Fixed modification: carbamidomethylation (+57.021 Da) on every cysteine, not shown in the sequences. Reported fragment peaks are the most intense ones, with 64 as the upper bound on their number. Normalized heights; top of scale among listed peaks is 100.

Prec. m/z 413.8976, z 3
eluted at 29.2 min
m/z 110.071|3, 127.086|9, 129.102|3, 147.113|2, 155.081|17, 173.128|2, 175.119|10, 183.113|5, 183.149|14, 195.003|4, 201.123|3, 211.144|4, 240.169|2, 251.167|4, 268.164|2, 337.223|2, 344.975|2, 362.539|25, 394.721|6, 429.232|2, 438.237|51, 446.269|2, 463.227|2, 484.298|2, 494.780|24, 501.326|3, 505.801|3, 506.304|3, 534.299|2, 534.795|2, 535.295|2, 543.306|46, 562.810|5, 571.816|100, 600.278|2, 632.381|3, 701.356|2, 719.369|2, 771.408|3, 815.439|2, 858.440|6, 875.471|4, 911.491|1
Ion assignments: 175.119: y_1 | 501.326: y_4 | 251.167: y_4^2 | 394.721: y_7^2 | 875.471: y_8 | 438.237: y_8^2 | 494.780: y_9^2 | 543.306: y_10^2 | 362.539: y_10^3 | 571.816: y_11^2 | 155.081: b_2 | 484.298: y_4-NH3 | 771.408: y_7-NH3 | 858.440: y_8-NH3 | 429.232: y_8-H2O^2 | 534.299: y_10-H2O^2 | 534.795: y_10-NH3^2 | 562.810: y_11-H2O^2 | 127.086: a_2 | 173.128: int IS-CO | 183.113: int IS-H2O | 183.149: int PI-CO | 201.123: int IS | 211.144: int PI | 268.164: int GPI | 535.295: y_10-NH3^2 M+1
Plausible peptides:
* PGPISGTEGLRR, 0.99
Mods: none; Elemental formula: C52H90N18O17; Calculated mass: 1238.6731 Da; Error: -1.7 ppm; Species: Homo sapiens; Neutral mass: 1238.671 Da

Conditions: Species sampled: Homo sapiens. Fragmentation used: HCD.